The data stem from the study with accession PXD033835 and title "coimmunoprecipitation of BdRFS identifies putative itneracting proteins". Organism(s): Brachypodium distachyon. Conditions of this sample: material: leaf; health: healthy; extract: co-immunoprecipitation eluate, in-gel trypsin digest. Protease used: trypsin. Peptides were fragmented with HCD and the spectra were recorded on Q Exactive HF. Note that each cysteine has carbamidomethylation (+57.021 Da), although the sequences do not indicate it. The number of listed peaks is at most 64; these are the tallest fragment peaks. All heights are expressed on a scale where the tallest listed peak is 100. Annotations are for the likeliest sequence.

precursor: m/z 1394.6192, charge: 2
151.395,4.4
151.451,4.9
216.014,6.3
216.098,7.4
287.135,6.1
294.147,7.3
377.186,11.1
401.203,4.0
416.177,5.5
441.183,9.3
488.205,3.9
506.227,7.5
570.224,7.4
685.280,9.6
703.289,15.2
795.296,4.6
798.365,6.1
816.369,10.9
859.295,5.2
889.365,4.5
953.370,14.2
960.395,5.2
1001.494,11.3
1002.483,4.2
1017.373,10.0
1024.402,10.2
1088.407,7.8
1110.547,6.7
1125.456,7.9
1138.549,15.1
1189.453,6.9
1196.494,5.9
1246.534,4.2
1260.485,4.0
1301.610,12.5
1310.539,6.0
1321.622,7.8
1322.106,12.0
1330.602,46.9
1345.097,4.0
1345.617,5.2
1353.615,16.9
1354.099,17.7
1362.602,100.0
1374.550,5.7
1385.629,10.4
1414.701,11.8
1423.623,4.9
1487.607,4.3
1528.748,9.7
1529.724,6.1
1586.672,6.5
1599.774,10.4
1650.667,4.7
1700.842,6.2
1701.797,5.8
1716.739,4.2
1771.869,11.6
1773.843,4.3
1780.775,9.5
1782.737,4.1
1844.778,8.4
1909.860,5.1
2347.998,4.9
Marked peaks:
294.15  y2 +M[Oxidation]K
441.18  y3 +M[Oxidation]
570.22  y4 +E
859.30  y6 +CE
1017.37  y8 +GT
1088.41  y9 +A
1189.45  y10 +T
1260.49  y11 +A
1374.55  y12 +N
1487.61  y13 +L
1650.67  y14 +Y
1844.78  y16 +GH
216.10  b2 +SQ
287.14  b3 +A
416.18  b4 +E
703.29  b7 +TGE
816.37  b8 +I
1001.49  b10 +KG
1138.55  b11 +H
1301.61  b12 +Y
1414.70  b13 +L
1528.75  b14 +N
1599.77  b15 +A
1700.84  b16 +T
1771.87  b17 +A
377.19  y3-CH4SO
506.23  y4-CH4SO
795.30  y6-CH4SO
953.37  y8-CH4SO
1024.40  y9-CH4SO
1125.46  y10-CH4SO
1196.49  y11-CH4SO
1310.54  y12-CH4SO
1423.62  y13-CH4SO
1586.67  y14-CH4SO
685.28  b7-H2O
798.37  b8-H2O
1110.55  a11
1385.63  precursor-H2O 2+
401.20  TGEI internal
Call: SQAETGEIKGHYLNATAGTCEEM[Oxidation]M[Oxidation]K
Conf.: 0.99
Lower-ranked matches: none close
Precursor mass error: +3.2 ppm
Share of listed intensity explained: 53%
Bond coverage: 18 of 24
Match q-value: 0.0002
Precursor neutral mass: 2787.224 Da